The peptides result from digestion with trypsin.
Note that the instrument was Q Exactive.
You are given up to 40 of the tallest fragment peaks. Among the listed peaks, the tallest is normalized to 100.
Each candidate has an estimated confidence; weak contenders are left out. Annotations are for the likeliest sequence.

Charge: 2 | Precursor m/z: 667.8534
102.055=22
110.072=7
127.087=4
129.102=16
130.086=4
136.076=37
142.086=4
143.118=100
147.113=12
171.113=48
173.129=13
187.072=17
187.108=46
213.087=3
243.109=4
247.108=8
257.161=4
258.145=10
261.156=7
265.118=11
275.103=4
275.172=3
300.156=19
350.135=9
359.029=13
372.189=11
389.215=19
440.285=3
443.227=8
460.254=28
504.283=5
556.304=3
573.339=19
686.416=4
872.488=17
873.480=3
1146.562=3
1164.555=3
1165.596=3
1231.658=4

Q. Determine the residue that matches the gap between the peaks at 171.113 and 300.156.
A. The peaks are 129.043 apart, matching glutamate (E) with residue mass 129.043.

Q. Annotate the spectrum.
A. a2 (143.118); b2 (171.113); immonium Y (136.076); y4 (460.254); immonium E (102.055); y3 (389.215); b3 (300.156); y5 (573.339); internal-GE (187.072); y8 (872.488); y1-H2O (129.102); y1 (147.113); y3-NH3 (372.189); y2-NH3 (258.145); internal-EYG (350.135); y4-NH3 (443.227); internal-NQ (243.109); y2-H2O (257.161); y6 (686.416); y1-NH3 (130.086); y5-NH3 (556.304); y2 (275.172)

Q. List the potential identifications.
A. GIEYGEIIANQK
Assignment confidence: almost certain, 99%